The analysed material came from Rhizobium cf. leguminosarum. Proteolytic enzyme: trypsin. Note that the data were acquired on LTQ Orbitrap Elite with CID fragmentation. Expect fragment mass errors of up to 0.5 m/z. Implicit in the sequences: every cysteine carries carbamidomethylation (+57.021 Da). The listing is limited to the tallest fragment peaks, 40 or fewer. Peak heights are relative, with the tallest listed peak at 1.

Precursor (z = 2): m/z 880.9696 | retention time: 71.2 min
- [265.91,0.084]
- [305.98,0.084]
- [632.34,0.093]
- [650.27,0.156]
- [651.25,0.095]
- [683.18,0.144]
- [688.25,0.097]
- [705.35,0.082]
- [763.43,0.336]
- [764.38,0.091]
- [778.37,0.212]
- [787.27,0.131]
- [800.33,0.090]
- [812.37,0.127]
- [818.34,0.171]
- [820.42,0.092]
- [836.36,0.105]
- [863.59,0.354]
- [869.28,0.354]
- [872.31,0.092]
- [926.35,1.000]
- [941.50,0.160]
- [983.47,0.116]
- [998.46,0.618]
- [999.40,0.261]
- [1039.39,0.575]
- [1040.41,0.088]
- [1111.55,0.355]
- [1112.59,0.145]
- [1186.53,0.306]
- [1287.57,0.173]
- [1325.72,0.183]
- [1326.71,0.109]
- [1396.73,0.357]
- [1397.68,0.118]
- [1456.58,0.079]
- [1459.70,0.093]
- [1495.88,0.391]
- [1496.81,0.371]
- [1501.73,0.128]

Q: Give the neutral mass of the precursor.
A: 1759.925 Da, i.e. (m/z − 1.00728) × 2.

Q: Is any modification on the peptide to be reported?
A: No, there is none to report.

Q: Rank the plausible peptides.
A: HQVATLLGYGNFAELK
Probability: 0.99

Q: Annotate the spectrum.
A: [(632.34, "b6-H2O"), (650.27, "b6"), (763.43, "b7"), (764.38, "b7 M+1"), (778.37, "y7"), (812.37, "y15++"), (820.42, "b8"), (941.50, "y8"), (983.47, "b9"), (998.46, "y9"), (999.40, "y9 M+1"), (1111.55, "y10"), (1112.59, "y10 M+1"), (1325.72, "y12"), (1326.71, "y12 M+1"), (1396.73, "y13"), (1397.68, "y13 M+1"), (1495.88, "y14"), (1496.81, "y14 M+1"), (1501.73, "b14")]

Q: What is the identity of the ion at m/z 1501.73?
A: m/z 1501.73 is due to b14, that is, the first 14 residues (HQVATLLGYGNFAE), charge 1+.